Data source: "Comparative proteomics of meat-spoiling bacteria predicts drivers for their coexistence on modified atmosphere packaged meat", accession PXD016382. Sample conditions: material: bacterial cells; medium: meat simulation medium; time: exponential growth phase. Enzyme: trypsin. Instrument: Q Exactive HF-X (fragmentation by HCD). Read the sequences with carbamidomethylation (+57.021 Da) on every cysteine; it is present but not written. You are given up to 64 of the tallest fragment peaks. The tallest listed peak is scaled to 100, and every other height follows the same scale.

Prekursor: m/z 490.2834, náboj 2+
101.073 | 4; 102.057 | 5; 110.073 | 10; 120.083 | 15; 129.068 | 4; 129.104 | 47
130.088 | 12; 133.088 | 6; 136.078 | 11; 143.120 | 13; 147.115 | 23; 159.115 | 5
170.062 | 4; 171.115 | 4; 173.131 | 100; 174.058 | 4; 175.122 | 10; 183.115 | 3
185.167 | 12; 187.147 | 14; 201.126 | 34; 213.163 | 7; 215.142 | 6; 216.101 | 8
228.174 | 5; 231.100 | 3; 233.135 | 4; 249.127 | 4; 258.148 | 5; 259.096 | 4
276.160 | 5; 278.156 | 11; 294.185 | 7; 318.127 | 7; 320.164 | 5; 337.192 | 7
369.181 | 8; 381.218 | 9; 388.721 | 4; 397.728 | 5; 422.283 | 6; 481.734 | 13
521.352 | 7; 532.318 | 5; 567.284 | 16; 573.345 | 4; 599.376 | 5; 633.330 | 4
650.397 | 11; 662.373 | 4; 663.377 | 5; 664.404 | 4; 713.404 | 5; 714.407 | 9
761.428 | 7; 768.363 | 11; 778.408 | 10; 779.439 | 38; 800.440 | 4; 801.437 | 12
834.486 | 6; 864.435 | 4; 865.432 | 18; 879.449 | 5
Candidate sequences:
* SLEEVKFK, probability 99%
Modifications: none
Calculated monoisotopic mass: 978.5386 Da
Precursor error: +13.9 ppm
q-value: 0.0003
Fragment annotation: 102.06 -> immonium E | 120.08 -> immonium F | 129.10 -> y1-H2O | 130.09 -> y1-NH3 | 147.12 -> y1 | 173.13 -> a2 | 183.12 -> b2-H2O | 201.13 -> b2 | 228.17 -> internal VK | 231.10 -> internal EE-CO | 259.10 -> internal EE | 294.19 -> y2 | 381.22 -> y6-H2O++ | 422.28 -> y3 | 521.35 -> y4 | 650.40 -> y5 | 761.43 -> y6-H2O | 779.44 -> y6